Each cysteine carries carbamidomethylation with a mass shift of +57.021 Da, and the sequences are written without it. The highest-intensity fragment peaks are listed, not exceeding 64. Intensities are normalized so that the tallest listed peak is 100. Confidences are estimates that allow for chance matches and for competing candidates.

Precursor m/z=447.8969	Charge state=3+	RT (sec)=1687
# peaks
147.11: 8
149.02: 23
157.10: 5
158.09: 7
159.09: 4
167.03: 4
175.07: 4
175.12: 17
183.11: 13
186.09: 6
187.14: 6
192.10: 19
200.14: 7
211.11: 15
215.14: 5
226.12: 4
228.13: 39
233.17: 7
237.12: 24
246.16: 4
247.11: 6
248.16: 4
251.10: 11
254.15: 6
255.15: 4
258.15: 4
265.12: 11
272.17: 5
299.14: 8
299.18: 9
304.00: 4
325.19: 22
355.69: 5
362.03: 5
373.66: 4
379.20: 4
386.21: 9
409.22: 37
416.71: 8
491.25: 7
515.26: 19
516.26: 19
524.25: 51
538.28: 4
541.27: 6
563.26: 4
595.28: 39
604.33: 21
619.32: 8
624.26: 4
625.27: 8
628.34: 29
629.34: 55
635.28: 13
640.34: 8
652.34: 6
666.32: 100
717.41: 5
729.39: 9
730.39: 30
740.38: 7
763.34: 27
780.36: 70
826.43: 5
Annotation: 237.12 y4-H2O++, 604.33 y5, 625.27 b6, 147.11 y1, 619.32 y11-NH3++, 491.25 y4, 717.41 y6, 157.10 a2, 248.16 y2
Best hit: SPGHM(ox)VILDQTK [fairly high, 90%]
Modifications: oxidation on M5
Molecular formula: C57H96N16O19S
Calculated monoisotopic mass: 1340.6758 Da
Matched intensity: 10%
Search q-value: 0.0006
Source protein: SAFB-like transcription modulator (SLTM, A0A3Q1NB02)
Position in protein: 553-564
Precursor neutral mass: 1340.669 Da
Order not shown by the fragments: S1-V6, D9-Q10
Probably mixed in: YTIENPR, 2+, precursor 446.73. Ions: 175.12 y1, 265.12 b2, 272.17 y2, 386.21 y3, 515.26 y4, 628.34 y5, 729.39 y6

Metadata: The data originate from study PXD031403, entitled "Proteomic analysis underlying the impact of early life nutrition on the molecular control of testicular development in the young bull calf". The biological material was derived from Bos taurus. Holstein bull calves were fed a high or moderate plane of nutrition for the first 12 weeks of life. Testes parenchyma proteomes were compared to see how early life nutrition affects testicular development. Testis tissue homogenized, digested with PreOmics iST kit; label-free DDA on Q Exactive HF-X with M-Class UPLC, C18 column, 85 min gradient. Conditions of this sample: material: testes parenchyma. The proteins were cleaved with trypsin. Fragmentation technique: HCD.